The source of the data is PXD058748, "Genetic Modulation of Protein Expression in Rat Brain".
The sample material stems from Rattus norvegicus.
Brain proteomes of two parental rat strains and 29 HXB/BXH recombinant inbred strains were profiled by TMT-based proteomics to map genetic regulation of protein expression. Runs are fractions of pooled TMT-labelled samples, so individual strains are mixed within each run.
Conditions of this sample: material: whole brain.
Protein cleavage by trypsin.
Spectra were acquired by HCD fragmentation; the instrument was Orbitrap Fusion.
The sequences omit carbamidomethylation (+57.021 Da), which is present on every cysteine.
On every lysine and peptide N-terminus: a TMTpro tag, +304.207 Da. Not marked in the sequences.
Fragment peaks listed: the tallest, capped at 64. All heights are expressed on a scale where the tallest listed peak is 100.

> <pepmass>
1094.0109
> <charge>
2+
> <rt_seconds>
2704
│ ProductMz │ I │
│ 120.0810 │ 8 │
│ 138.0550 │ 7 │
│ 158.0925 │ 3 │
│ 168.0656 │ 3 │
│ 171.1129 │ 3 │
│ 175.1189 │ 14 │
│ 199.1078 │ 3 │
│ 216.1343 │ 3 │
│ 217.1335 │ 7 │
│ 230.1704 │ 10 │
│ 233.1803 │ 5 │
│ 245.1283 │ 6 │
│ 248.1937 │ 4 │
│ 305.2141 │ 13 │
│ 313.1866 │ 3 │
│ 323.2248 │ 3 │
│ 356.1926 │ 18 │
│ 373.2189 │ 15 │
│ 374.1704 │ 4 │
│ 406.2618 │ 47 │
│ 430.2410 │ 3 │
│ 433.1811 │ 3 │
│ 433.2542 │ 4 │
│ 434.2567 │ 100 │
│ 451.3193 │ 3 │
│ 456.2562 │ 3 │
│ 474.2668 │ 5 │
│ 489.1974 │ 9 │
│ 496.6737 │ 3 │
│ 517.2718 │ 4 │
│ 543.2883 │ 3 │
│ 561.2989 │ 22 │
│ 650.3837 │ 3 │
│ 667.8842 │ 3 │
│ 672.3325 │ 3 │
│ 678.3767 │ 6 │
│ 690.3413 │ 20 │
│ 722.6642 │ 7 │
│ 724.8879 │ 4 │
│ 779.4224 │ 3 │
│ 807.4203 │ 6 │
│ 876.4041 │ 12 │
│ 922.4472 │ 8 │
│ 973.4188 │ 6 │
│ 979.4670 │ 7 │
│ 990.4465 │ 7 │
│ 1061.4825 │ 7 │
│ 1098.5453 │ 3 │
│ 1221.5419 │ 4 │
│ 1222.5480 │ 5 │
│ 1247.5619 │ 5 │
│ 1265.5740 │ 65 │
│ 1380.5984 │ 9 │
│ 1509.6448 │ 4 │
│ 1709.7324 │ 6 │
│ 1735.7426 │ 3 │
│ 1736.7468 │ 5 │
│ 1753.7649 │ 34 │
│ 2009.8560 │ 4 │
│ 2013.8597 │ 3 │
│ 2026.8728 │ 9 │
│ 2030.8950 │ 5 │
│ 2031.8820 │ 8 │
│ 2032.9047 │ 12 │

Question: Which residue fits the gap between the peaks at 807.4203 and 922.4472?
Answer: Gap: 115.0269 | Match: aspartate (D) | Residue mass: 115.0269

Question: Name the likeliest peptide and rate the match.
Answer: EPFEDGFANGEESTPTR
Match confidence: 99%

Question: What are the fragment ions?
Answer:
Imm-F 120.0810
y1-NH3+ 158.0925
internal TP-CO 171.1129
y1+ 175.1189
internal TP 199.1078
internal PF-CO 217.1335
internal PF 245.1283
tag ion 305.2141
y3-NH3+ 356.1926
y3+ 373.2189
internal PFE 374.1704
a1+ 406.2618
b1+ 434.2567
y4-H2O+ 456.2562
y4+ 474.2668
internal PFED 489.1974
y5-H2O+ 543.2883
y5+ 561.2989
a3+ 650.3837
y6-H2O+ 672.3325
b3+ 678.3767
y6+ 690.3413
a4+ 779.4224
b4+ 807.4203
y8+ 876.4041
b5+ 922.4472
y9-NH3+ 973.4188
b6+ 979.4670
y9+ 990.4465
y10+ 1061.4825
y12-H2O+ 1247.5619
y12+ 1265.5740
y13+ 1380.5984
y14+ 1509.6448
y16-H2O+ 1735.7426
y16-NH3+ 1736.7468
y16+ 1753.7649

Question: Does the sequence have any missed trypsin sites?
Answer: The peptide contains none.

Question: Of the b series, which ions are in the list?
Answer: b1, b3, b4, b5 and b6.